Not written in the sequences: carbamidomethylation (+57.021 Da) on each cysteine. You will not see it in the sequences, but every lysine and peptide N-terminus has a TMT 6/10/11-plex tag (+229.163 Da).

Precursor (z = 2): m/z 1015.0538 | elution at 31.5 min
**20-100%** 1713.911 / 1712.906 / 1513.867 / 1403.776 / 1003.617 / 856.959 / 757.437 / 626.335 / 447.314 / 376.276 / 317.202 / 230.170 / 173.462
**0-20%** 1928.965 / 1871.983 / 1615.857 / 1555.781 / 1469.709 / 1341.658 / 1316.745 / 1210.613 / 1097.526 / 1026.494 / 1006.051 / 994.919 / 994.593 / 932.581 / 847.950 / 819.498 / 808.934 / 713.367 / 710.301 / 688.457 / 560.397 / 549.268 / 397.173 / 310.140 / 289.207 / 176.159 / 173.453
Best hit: SPPDSPTDALMQLAK
Est. probability: 0.99
Mass error: -1.8 ppm
Intensity explained: 77%
Bond coverage: 11 of 14
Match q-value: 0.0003
Protein match: Isoform 2 of Talin-1 (TLN1, Q9Y490-2)
Protein's organism: Homo sapiens
Observed mass: 2028.093 Da
Residues whose order the peaks leave open: P3-D4, P6-D8
Peak annotations: 856.959 y14(2+), 626.335 b4, 230.170 intact tag, 317.202 b1, 1403.776 y11, 376.276 y1, 1003.617 y7, 1713.911 y14 isotope, 1712.906 y14, 447.314 y2, 819.498 y5, 1316.745 y10, 1026.494 b8, 688.457 y4, 560.397 y3, 289.207 a1, 1615.857 y13, 1006.051 precursor-H2O(2+), 713.367 b5, 932.581 y6, 1097.526 b9, 1210.613 b10, 397.173 int PPDS, 1341.658 b11, 847.950 y14-H2O(2+), 310.140 int PPD, 1469.709 b12

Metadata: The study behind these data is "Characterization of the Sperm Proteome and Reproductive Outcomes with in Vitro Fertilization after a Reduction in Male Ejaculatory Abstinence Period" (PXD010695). This sample is of Homo sapiens origin. Conditions of this sample: material: sperm from semen; clinical group: normal. Protease used: trypsin. Spectra were acquired by HCD fragmentation; the instrument was Orbitrap Fusion.